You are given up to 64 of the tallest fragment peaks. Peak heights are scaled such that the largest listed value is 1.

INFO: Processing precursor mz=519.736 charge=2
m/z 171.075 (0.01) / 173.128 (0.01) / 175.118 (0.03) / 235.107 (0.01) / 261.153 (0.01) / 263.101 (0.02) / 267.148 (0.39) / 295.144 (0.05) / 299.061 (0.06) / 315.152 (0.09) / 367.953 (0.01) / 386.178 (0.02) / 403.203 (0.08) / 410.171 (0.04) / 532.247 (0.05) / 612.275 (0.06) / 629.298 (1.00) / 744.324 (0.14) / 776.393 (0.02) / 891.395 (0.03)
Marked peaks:
* 175.12 = y1
* 235.11 = FD-CO internal
* 263.10 = FD internal
* 267.15 = a2
* 295.14 = b2
* 315.15 = y5++
* 386.18 = y3-NH3
* 403.20 = y3
* 410.17 = b3
* 532.25 = y4
* 612.28 = y5-NH3
* 629.30 = y5
* 744.32 = y6
* 891.40 = y7
First choice: FFDPENNR
Est. probability: 99%
Other candidates: -
Neutral mass: 1037.457 Da

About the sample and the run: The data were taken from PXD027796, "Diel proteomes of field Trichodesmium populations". Field populations of the nitrogen-fixing cyanobacterium Trichodesmium were sampled over a diel cycle in the subtropical Atlantic to follow day-night oscillations of the proteome. Colonies were collected in biological triplicate at several time points, and the study asks how photosynthesis and nitrogen fixation can occur together during the day. Hand-picked colonies rinsed in filtered seawater, collected on 0.2 µm filters and flash frozen; SDS protein extraction, tube-gel trypsin digestion; 4 h C18 nanoLC gradient on a Q Exactive HF, MS1 m/z 380-1280, data-dependent acquisition. The sample: organism: Trichodesmium; material: colonies of mixed morphology; setting: open ocean surface, subtropical Atlantic; extract: SDS protein extract, tryptic digest. Protease: trypsin. Tandem mass spectra were obtained on Q Exactive HF.